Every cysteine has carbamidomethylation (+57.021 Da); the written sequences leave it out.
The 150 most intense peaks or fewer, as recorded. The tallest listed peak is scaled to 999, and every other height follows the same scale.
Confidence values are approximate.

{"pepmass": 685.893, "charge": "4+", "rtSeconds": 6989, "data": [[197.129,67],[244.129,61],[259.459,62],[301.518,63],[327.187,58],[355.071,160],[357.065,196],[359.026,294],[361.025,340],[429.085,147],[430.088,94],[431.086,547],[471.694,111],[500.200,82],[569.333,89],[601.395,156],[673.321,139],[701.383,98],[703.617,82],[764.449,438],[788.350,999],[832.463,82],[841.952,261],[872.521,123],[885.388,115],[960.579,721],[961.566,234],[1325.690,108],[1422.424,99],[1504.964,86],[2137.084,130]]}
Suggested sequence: ADRGSSVDPITLLDKLVPVYVELLK
Match confidence: 0.90
Modified residues: none; Calculated monoisotopic mass: 2739.5422 Da; Backbone bonds with an ion: 7 of 24; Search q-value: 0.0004; Protein's organism: Sordaria macrospora; Neutral mass: 2739.543 Da; Residues the ladder does not order: A1-V7, I10-L13, D14-V17, P18-V19, V21-K25
Peak assignments:
| m/z | ion |
|---|---|
| 788.350 | b8+ |
| 960.579 | y8+ |
| 764.449 | y6+ |
| 601.395 | y5+ |
| 673.321 | b7+ |
| 885.388 | b9+ |
| 1325.690 | b13+ |
| 701.383 | int. PVYVEL |
| 832.463 | b16-H2O++ |
| 197.129 | int. VP |
| 244.129 | int. DK |

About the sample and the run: Species of origin: Sordaria macrospora. The digest was prepared with trypsin.